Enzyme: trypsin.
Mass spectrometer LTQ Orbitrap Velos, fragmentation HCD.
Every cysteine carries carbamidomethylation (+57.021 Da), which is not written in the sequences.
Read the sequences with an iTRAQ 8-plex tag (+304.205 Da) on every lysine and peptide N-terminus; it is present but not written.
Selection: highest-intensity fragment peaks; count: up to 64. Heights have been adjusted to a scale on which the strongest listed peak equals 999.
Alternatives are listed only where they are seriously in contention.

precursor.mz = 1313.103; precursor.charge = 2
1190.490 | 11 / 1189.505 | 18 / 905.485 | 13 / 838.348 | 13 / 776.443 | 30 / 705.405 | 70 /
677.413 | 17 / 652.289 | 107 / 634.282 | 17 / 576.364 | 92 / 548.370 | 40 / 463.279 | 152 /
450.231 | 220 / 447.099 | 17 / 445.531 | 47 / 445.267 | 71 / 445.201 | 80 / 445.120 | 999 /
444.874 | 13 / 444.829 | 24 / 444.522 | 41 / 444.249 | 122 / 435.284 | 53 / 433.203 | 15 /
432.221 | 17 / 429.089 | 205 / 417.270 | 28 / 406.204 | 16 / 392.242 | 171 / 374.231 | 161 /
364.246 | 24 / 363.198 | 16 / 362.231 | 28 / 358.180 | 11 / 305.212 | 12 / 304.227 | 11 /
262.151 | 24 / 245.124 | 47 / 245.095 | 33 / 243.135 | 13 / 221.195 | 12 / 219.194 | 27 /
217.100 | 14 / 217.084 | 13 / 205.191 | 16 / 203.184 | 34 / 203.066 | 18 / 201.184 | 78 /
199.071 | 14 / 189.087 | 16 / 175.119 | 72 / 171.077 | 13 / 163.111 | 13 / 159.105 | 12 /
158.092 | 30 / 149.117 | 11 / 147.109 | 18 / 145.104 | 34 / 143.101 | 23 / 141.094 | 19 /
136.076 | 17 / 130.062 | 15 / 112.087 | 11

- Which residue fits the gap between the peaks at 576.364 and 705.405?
  It works out to 129.041, which fits glutamate (E) (residue mass 129.043).

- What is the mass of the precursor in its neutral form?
  2624.191 Da, from (m/z − 1.00728) × 2.

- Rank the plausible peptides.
  SALEAESESLDSYTADSDSTSR
Reliability: 99%

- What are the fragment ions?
  112.087: immonium R-NH3 | 136.076: immonium Y | 158.092: y1-NH3 | 175.119: y1 | 245.124: y2-NH3 | 262.151: y2 | 305.212: intact tag | 363.198: y3 | 364.246: a1 | 392.242: b1 | 432.221: y4-H2O | 433.203: y4-NH3 | 435.284: a2 | 445.267: b2-H2O | 450.231: y4 | 463.279: b2 | 548.370: a3 | 576.364: b3 | 634.282: y6-H2O | 652.289: y6 | 677.413: a4 | 705.405: b4 | 776.443: b5 | 838.348: y8 | 905.485: b6 | 1189.505: y11 | 1190.490: y11 iso1

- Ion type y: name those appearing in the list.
  y1, y2, y3, y4, y6, y8 and y11.

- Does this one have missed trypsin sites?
  No.